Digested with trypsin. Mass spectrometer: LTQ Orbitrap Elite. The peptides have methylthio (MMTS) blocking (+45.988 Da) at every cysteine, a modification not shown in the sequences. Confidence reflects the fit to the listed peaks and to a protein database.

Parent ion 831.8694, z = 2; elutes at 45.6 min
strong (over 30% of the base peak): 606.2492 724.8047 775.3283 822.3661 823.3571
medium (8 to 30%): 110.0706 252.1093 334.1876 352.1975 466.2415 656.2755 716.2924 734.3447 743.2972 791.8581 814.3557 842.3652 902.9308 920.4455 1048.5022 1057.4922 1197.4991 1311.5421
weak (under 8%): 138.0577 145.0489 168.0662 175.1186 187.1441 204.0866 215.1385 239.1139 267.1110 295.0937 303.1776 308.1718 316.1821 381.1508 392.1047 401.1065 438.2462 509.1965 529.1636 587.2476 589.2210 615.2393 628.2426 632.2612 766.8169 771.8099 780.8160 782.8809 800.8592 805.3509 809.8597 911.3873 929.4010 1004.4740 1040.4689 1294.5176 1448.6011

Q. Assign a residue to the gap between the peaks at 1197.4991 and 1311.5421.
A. The residue matching the gap of 114.0430 is asparagine (N), residue mass 114.0429.

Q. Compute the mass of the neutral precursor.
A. Multiplying (m/z − 1.00728) by 2 gives a neutral mass of 1661.724 Da.

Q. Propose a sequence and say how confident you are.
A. LTHNCQVSKPGCQR
Match confidence: very strong

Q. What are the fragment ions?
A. y12 2+ 724.8047 | y5 606.2492 | parent-NH3 2+ 823.3571 | y13 2+ 775.3283 | y11 1311.5421 | b3 352.1975 | y10 1197.4991 | b7 842.3652 | y12-NH3 2+ 716.2924 | y8 920.4455 | b4 466.2415 | b9 1057.4922 | y11 2+ 656.2755 | y9 1048.5022 | imm H 110.0706 | b6 743.2972 | y6 734.3447 | b3-H2O 334.1876 | int(HN) 252.1093 | b5 615.2393 | y1 175.1186 | y13-NH3 2+ 766.8169 | b8 929.4010 | y11-NH3 1294.5176 | a4 438.2462 | y4 509.1965 | b8-H2O 911.3873 | int(TH) 239.1139 | y12 1448.6011 | a5 587.2476 | int(HNCQ) 529.1636 | y5-NH3 589.2210 | y2 303.1776 | b9-NH3 1040.4689 | a2 187.1441 | b2 215.1385 | int(HNC) 401.1065 | int(NCQ) 392.1047

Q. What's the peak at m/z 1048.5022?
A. Identity of m/z 1048.5022: y9 - the last 9 residues (QVSKPGCQR), charge 1+.

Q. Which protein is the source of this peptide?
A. Transthyretin-like family protein (HPBE_LOCUS9296, A0A183FP04), residues 85 to 98.